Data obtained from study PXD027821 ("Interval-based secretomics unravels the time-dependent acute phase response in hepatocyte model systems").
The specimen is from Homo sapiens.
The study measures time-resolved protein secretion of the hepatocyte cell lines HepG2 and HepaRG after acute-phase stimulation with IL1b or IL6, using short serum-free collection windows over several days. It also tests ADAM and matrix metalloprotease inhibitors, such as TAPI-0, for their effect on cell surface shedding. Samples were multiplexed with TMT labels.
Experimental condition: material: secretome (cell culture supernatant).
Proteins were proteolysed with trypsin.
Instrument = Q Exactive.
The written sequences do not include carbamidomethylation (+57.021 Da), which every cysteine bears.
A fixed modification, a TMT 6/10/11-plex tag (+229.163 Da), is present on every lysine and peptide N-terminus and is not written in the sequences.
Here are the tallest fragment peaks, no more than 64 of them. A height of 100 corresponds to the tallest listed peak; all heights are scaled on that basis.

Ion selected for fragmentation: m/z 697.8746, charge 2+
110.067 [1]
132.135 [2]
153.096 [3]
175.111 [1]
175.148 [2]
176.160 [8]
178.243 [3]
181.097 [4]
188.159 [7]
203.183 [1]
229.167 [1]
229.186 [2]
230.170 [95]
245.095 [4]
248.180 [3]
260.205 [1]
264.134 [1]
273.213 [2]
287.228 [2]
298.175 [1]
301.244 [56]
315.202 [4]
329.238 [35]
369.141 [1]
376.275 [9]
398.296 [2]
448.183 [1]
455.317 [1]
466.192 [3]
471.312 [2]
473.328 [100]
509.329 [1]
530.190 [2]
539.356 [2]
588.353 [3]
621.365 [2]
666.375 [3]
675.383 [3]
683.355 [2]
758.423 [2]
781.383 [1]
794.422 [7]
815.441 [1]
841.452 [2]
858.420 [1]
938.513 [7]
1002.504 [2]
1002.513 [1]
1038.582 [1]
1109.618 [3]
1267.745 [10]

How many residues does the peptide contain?
A total of 8 residues.

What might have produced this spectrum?
VPM(ox)M(ox)SDPK
Probability: 0.99

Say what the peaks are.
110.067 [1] ?
132.135 [2] ?
153.096 [3] ?
175.111 [1] ?
175.148 [2] ?
176.160 [8] ?
178.243 [3] ?
181.097 [4] ?
188.159 [7] ?
203.183 [1] ?
229.167 [1] ?
229.186 [2] ?
230.170 [95] cleaved tag
245.095 [4] internal PM(ox)
248.180 [3] ?
260.205 [1] ?
264.134 [1] ?
273.213 [2] ?
287.228 [2] ?
298.175 [1] ?
301.244 [56] a1+
315.202 [4] ?
329.238 [35] b1+
369.141 [1] ?
376.275 [9] y1+
398.296 [2] a2+
448.183 [1] ?
455.317 [1] y2-H2O+
466.192 [3] ?
471.312 [2] ?
473.328 [100] y2+
509.329 [1] b3-CH4SO+
530.190 [2] ?
539.356 [2] ?
588.353 [3] y3+
621.365 [2] ?
666.375 [3] ?
675.383 [3] y4+
683.355 [2] ?
758.423 [2] y5-CH4SO+
781.383 [1] ?
794.422 [7] ?
815.441 [1] ?
841.452 [2] ?
858.420 [1] b6-CH4SO+
938.513 [7] ?
1002.504 [2] ?
1002.513 [1] y7-CH4SO+
1038.582 [1] ?
1109.618 [3] ?
1267.745 [10] ?

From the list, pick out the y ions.
y1, y2, y3 and y4.